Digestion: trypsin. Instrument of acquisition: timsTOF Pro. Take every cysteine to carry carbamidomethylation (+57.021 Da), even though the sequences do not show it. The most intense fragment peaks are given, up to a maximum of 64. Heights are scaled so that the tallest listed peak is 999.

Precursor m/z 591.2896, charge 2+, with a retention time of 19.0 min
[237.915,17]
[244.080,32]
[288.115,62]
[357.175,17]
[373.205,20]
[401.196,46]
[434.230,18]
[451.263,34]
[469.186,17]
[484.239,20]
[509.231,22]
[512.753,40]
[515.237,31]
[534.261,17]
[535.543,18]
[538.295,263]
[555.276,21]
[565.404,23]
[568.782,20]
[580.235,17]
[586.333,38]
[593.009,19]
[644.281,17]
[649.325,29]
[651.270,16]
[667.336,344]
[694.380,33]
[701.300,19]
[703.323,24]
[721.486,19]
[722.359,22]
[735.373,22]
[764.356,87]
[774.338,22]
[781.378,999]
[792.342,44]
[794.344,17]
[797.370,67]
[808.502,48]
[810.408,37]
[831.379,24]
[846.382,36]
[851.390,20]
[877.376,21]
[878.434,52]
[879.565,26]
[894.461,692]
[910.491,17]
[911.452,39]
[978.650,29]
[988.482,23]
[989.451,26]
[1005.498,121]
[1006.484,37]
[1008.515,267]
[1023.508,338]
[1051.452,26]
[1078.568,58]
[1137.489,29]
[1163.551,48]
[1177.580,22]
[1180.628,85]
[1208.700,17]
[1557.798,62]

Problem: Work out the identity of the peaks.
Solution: 781.378 (y6), 894.461 (y7), 667.336 (y5), 1023.508 (y8), 538.295 (y4), 1005.498 (y8-H2O), 764.356 (y6-NH3), 288.115 (b3), 401.196 (b4), 1006.484 (y8-NH3), 451.263 (y3), 515.237 (b5), 649.325 (y5-H2O), 989.451 (b9-H2O), 373.205 (a4), 434.230 (y3-NH3), 357.175 (internal ELN), 644.281 (b6)

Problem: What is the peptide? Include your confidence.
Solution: SAELNESYLR (confidence 0.99)

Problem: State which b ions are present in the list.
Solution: b3, b4, b5 and b6.

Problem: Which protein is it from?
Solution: ER membrane protein complex subunit 2 (PDIGIT_LOCUS14661, A0A9W4XRE0), residues 227 to 236.